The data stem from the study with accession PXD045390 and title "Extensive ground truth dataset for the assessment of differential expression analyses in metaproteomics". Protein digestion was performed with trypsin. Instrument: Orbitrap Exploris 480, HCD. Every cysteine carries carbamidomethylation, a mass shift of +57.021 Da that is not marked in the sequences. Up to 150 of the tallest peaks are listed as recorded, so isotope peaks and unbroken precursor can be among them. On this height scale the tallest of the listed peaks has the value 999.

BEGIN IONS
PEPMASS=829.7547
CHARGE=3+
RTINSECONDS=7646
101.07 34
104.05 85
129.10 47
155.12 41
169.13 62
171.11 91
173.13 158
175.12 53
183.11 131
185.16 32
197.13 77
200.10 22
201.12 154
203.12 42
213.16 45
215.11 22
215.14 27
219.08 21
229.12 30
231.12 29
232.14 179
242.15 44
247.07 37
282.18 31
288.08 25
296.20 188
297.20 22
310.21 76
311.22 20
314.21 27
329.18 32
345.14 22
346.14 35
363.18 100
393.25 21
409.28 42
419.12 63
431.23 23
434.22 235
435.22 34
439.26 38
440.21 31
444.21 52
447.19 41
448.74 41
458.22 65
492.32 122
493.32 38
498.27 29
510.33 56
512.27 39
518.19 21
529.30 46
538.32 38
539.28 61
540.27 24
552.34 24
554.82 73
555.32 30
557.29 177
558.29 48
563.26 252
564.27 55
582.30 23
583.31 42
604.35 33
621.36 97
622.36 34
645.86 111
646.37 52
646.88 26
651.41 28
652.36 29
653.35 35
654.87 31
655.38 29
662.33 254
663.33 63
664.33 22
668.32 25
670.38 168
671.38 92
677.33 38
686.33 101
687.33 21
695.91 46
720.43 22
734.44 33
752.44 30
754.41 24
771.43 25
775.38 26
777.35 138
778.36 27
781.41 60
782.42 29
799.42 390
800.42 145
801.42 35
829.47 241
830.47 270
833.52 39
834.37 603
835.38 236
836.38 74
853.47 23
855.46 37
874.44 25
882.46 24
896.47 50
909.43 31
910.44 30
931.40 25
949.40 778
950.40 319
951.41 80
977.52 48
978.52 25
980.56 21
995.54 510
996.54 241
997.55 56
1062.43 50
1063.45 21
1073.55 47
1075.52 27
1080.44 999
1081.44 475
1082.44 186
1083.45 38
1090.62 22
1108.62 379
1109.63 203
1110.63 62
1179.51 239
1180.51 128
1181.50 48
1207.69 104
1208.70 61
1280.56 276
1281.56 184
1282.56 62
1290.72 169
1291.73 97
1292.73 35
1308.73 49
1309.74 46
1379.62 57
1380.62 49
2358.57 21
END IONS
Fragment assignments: 175.12 [y1] | 232.14 [y2] | 363.18 [y3] | 434.22 [y4] | 563.26 [y5] | 662.33 [y6] | 777.35 [y7] | 834.37 [y8] | 949.40 [y9] | 1080.44 [y10] | 1179.51 [y11] | 1280.56 [y12] | 1379.62 [y13] | 909.43 [y17++] | 171.11 [b2] | 242.15 [b3] | 329.18 [b4] | 458.22 [b5] | 557.29 [b6] | 670.38 [b7] | 799.42 [b8] | 896.47 [b9] | 995.54 [b10] | 1108.62 [b11] | 1207.69 [b12] | 1308.73 [b13] | 215.11 [y2-NH3] | 1062.43 [y10-H2O] | 440.21 [b5-H2O] | 539.28 [b6-H2O] | 652.36 [b7-H2O] | 781.41 [b8-H2O] | 977.52 [b10-H2O] | 1090.62 [b11-H2O] | 1290.72 [b13-H2O] | 529.30 [a6] | 169.13 [int(PV-CO)] | 173.13 [int(VT-CO)] | 183.11 [int(VT-H2O)] | 185.16 [int(VI-CO)] | 197.13 [int(PV)] | 201.12 [int(VT)] | 203.12 [int(VM-CO)] | 213.16 [int(VI)] | 219.08 [int(MD-CO)] | 229.12 [int(EV)] | 231.12 [int(VM)] | 247.07 [int(MD)] | 288.08 [int(DGD)] | 296.20 [int(LVT-H2O)] | 310.21 [int(PVL)] | 314.21 [int(LVT)] | 345.14 [int(GASE)] | 346.14 [int(VMD)] | 419.12 [int(MDGD)] | 431.23 [int(VTVM)] | 439.26 [int(VIEP)] | 447.19 [int(TVMD)] | 510.33 [int(PVLVT)] | 104.05 [M immonium] | 297.20 [int(LVT-H2O) iso1] | 311.22 [int(PVL) iso1] | 435.22 [y4 iso1] | 558.29 [b6 iso1] | 564.27 [y5 iso1] | 663.33 [y6 iso1] | 671.38 [b7 iso1] | 778.36 [y7 iso1] | 782.42 [b8-H2O iso1] | 800.42 [b8 iso1] | 801.42 [b8 iso2] | 835.38 [y8 iso1] | 836.38 [y8 iso2] | 950.40 [y9 iso1] | 951.41 [y9 iso2] | 978.52 [b10-H2O iso1] | 996.54 [b10 iso1] | 997.55 [b10 iso2] | 1081.44 [y10 iso1] | 1082.44 [y10 iso2] | 1109.63 [b11 iso1] | 1110.63 [b11 iso2] | 1180.51 [y11 iso1] | 1181.50 [y11 iso2] | 1208.70 [b12 iso1] | 1281.56 [y12 iso1] | 1282.56 [y12 iso2] | 1291.73 [b13-H2O iso1] | 1292.73 [b13-H2O iso2] | 1309.74 [b13 iso1] | 1380.62 [y13 iso1]
Top candidate: LGASEVIEPVLVTVMDGDVEAMGR
Confidence in the match: 0.99
Precursor error: +1.0 ppm | Share of listed intensity explained: 81% | Cleavages seen: 22 of 23 | Order not shown by the fragments: L1-G2